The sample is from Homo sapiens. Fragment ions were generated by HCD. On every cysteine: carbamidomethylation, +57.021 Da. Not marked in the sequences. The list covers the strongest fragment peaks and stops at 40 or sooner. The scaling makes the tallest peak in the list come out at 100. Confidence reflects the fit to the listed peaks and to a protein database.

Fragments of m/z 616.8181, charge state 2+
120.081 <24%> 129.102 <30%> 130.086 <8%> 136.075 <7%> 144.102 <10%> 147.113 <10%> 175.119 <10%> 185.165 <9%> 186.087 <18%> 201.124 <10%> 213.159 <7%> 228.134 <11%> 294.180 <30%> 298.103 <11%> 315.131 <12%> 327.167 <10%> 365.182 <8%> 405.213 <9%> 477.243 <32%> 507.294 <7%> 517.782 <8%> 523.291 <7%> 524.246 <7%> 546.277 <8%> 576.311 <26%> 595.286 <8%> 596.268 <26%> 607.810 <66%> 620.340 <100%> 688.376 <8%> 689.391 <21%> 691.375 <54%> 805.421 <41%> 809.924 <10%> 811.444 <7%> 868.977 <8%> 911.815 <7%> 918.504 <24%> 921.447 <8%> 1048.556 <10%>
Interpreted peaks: [(147.113, "y1"), (294.180, "y2"), (523.291, "y4"), (620.340, "y5"), (691.375, "y6"), (805.421, "y7"), (918.504, "y8"), (186.087, "b2"), (315.131, "b3"), (129.102, "y1-H2O"), (130.086, "y1-NH3"), (405.213, "y3-NH3"), (298.103, "b3-NH3"), (524.246, "b5-H2O"), (595.286, "b6-H2O"), (596.268, "b6-NH3"), (921.447, "b9-H2O"), (607.810, "precursor-H2O^2"), (228.134, "int LN"), (327.167, "int PTQ"), (120.081, "imm F")]
Suggested sequence: QGELNAPTQFK
Probability: 0.99
Modified residues: none; Formula: C54H85N15O18; Intensity explained: 71%; Bonds covered: 8 of 10; Protein's organism: Homo sapiens; Order not shown by the fragments: Q1-G2, T8-Q9